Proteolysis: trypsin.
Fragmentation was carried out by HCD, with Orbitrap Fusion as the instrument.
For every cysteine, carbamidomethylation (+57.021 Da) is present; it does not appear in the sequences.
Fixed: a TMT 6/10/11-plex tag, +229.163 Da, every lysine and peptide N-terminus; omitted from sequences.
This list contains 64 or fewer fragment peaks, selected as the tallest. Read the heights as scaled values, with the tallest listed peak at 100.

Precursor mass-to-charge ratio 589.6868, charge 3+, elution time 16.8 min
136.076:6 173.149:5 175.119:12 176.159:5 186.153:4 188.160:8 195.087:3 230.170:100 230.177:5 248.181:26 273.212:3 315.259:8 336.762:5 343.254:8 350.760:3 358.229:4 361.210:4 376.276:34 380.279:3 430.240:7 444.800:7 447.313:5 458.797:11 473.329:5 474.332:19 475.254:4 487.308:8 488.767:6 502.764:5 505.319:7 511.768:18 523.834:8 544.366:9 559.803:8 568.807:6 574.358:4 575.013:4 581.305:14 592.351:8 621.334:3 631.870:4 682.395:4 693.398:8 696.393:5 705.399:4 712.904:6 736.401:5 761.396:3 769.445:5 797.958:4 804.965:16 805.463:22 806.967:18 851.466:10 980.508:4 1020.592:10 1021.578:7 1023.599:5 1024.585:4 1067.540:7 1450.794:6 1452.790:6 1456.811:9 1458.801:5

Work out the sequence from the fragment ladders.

The precursor ion at m/z 589.6868 carries charge 3+, so its neutral mass is 1766.039 Da.

From the C-terminus, the y series, with water plus one proton (19.018) as its origin:
y1 376.276: +357.258 = K(+229.16)
y2 505.319: +129.043 = E
y3 592.351: +87.032 = S
y4 693.398: +101.047 = T
y6 851.466: +158.068 = a gap consistent with A + S, or G + T
y7 980.508: +129.042 = E
y8 1067.540: +87.032 = S
Delta mass, final y ion to intact peptide (MH+): 699.51 = a gap consistent with K(+229.16) + L/I, after taking off the terminal +229.16

Together the steps give [gap 699.51]SE[gap 158.068]TSEK, with each open stretch written as its mass.

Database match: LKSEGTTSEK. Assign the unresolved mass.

The gap of 699.51 is [TMT6plex]-LK[TMT6plex], calculated 699.505.
The gap of 158.068 is GT, calculated 158.069.
Its calculated mass is 1766.039 Da, and the precursor gives 1766.039.

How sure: high, 99%
Fragment ions: 230.170 -> cleaved tag; 376.276 -> y1; 458.797 -> b4++; 851.466 -> y6; 487.308 -> b5++; 693.398 -> y4; 315.259 -> a1; 343.254 -> b1; 592.351 -> y3; 1067.540 -> y8; 505.319 -> y2; 712.904 -> y9++; 696.393 -> b9++; 980.508 -> y7; 631.870 -> b8++; 350.760 -> b2++